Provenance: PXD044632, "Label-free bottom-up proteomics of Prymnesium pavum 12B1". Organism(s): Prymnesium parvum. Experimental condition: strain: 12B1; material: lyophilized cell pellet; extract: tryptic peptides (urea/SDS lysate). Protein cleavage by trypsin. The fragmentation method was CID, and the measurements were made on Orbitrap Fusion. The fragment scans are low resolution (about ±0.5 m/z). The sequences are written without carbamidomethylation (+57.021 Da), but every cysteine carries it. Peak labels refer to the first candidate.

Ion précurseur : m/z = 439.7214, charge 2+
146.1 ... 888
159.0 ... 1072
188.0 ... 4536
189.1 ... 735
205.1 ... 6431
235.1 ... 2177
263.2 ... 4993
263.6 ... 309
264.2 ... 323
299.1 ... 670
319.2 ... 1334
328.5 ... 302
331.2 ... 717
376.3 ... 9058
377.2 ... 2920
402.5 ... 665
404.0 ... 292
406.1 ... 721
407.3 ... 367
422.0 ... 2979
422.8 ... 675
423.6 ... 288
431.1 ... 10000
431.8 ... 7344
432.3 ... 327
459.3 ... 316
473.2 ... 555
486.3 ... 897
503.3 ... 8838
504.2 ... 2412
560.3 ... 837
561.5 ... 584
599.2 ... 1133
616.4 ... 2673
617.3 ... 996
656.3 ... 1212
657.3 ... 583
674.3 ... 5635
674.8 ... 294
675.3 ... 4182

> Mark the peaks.
205.1 [y1] | 319.2 [y2] | 406.1 [y3] | 503.3 [y4] | 616.4 [y5] | 263.2 [b2] | 376.3 [b3] | 473.2 [b4] | 560.3 [b5] | 674.3 [b6] | 486.3 [y4-NH3] | 599.2 [y5-NH3] | 656.3 [b6-H2O] | 235.1 [a2] | 431.1 [parent-H2O²⁺] | 159.0 [imm. W] | 377.2 [b3 M+1] | 504.2 [y4 M+1] | 617.3 [y5 M+1]

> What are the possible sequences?
YVLPSNW
Confidence in the match: 99%

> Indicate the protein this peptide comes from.
Chlorophyll a-b binding protein, chloroplastic (AB1Y20_001867, A0AB34J772), residues 273 to 279.

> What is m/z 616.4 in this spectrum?
For m/z 616.4, the assignment is y5: the last 5 residues (LPSNW), charge 1+.